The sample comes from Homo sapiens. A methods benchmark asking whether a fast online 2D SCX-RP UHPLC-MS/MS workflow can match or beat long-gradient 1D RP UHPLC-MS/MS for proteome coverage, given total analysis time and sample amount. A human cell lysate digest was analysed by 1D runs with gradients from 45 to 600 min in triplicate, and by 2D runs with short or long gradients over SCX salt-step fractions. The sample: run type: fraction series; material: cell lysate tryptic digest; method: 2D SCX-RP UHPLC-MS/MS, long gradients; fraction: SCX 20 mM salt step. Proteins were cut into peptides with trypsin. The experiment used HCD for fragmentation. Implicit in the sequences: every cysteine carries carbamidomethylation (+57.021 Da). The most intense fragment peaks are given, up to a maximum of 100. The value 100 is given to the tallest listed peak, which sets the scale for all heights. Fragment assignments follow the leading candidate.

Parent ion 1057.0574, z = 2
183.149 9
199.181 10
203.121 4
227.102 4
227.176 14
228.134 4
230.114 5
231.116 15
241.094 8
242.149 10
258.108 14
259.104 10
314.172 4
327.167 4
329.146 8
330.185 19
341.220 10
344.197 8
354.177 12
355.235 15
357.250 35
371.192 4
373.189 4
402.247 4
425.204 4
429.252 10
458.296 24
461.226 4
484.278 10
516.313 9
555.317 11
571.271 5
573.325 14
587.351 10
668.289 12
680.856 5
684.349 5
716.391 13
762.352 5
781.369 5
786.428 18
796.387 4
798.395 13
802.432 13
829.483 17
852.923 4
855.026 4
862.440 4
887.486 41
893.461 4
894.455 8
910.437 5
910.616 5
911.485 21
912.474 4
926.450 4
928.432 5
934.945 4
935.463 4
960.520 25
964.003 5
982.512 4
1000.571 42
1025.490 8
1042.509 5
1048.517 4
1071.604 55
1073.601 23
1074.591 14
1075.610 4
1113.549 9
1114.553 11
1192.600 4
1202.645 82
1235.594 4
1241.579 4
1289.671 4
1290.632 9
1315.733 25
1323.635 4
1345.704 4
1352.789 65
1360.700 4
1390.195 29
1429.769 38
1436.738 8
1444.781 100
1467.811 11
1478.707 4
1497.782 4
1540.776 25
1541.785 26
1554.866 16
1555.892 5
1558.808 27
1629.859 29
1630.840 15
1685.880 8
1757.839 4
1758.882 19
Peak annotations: y3 +PLK = 357.250, y4 +T = 458.296, y5 +D = 573.325, y7 +NV = 786.428, y8 +T = 887.486, y9 +L = 1000.571, y10 +A = 1071.604, y11 +M = 1202.645, y12 +L = 1315.733, y13 +N = 1429.769, y14 +Q[Deamidated] = 1558.808, y15 +A = 1629.859, y16 +E = 1758.882, b2 +IL = 227.176, b3 +Q = 355.235, b4 +E = 484.278, b5 +A = 555.317, b6 +Q[Deamidated] = 684.349, b7 +N = 798.395, b8 +L = 911.485, b9 +M = 1042.509, b10 +A = 1113.549, b14 = 1540.776, y14-NH3 = 1541.785, y17-NH3++ = 935.463, b7-NH3 = 781.369, b8-H2O = 893.461, b8-NH3 = 894.455, b9-NH3 = 1025.490, a2 = 199.181, int NL = 228.134, int QE-CO = 230.114, int LQ = 242.149, int QE = 258.108, int QEA = 329.146, int LQE = 371.192, b10 isotope = 1114.553
Sequence: ILQEAQ[Deamidated]NLMALTNVDTPLK
How sure: very high
Mass error: -6.3 ppm
Matched intensity: 52%
Source protein: Cell division cycle 5-like protein (CDC5L, Q99459)
Protein positions: 362-380
Species: Homo sapiens
Measured neutral mass: 2112.100 Da
Likely interfering peptide: VMVVMSDPSIPSAATLINIR [z=2] - b2 = 231.116, b3 = 330.185, y3 = 402.247, b4 = 429.252, b7 = 762.352, y13 = 1352.789, y14 = 1467.811, y16 = 1685.880